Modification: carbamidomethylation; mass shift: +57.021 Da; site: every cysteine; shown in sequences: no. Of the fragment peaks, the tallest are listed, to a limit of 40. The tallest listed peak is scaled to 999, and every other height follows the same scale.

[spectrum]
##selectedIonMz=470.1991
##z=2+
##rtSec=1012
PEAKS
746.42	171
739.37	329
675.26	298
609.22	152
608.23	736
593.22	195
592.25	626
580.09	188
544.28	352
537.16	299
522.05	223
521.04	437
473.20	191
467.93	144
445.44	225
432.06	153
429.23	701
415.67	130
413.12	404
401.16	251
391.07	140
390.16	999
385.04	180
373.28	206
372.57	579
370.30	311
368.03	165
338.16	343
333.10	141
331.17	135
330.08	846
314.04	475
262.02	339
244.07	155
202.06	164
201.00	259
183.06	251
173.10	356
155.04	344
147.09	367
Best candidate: EAM[+15.9949]AMGADK
How sure: 0.75
Other candidates: EAMAM[+15.9949]GADK, probability 0.25
Protein: Electron transfer flavoprotein small subunit (HMPREF0389_00743, D6GPX0); Organism: Filifactor alocis; Measured neutral mass: 938.384 Da
Fragment matches (best match):
  147.09 y1
  262.02 y2
  333.10 y3
  390.16 y4
  521.04 y5
  592.25 y6
  739.37 y7
  370.30 y7²⁺
  201.00 b2
  244.07 y2-H2O
  183.06 b2-H2O
  330.08 b3-H2O
  401.16 b4-H2O
  173.10 a2
  391.07 y4 iso1
  593.22 y6 iso1

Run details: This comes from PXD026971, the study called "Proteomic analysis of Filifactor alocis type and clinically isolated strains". The sample derives from Filifactor alocis. Peptides were produced with trypsin as the protease. Note that the data were acquired on Orbitrap Fusion with HCD fragmentation. Low-resolution MS/MS; allow 0.5 m/z on fragment masses.